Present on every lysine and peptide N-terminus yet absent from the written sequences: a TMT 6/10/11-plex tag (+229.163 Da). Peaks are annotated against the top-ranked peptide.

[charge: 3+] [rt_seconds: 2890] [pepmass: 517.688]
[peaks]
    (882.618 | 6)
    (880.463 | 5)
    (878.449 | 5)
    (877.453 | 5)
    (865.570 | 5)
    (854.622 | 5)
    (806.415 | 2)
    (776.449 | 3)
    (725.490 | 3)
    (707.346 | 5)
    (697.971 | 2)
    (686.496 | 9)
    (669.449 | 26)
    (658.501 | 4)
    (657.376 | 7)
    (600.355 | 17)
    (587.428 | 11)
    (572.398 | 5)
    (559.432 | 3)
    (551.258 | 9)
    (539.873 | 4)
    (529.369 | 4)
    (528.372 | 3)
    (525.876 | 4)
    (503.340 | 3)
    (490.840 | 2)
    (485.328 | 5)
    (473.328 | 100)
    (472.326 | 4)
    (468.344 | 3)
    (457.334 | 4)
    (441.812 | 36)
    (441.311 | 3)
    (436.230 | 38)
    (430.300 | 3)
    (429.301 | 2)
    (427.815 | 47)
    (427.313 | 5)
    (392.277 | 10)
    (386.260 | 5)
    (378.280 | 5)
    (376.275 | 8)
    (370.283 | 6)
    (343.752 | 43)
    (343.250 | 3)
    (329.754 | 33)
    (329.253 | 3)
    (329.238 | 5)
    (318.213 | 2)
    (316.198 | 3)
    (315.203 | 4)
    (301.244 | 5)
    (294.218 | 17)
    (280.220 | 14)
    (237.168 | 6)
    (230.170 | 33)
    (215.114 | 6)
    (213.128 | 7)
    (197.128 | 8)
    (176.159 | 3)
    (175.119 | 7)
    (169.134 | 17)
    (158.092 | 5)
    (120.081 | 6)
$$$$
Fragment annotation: [(376.275, "y1 +K"), (473.328, "y2 +P"), (237.168, "y2++"), (572.398, "y3 +V"), (669.449, "y4 +P"), (865.570, "y6 +PV"), (587.428, "b1 +K"), (294.218, "b1++"), (686.496, "b2 +V"), (343.752, "b2++"), (392.277, "b3++ +P"), (882.618, "b4 +V"), (441.812, "b4++"), (539.873, "b6++ +PV"), (559.432, "a1"), (658.501, "a2"), (854.622, "a4"), (169.134, "internal-VP-CO"), (197.128, "internal-VP"), (230.170, "cleaved tag")]
Candidate: KVPVPVPK
Confidence: 0.99
Formula: C66[13C]12H134N13[15N]3O15 | Calculated monoisotopic mass: 1550.0528 Da | Cleavages seen: 7 of 7 | Taxon: Equus caballus | Stretches of unproven order: none

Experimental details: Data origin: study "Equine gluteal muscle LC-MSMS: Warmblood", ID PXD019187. The biological source of the sample is Equus caballus. Sample conditions: strain: Warmblood; material: gluteus medius muscle; mixed groups: myofibrillar myopathy and control horses in one TMT10 set; extract: RIPA buffer protein extract, tryptic peptides. The peptides come from proteins digested with trypsin. Data acquired on Q Exactive HF.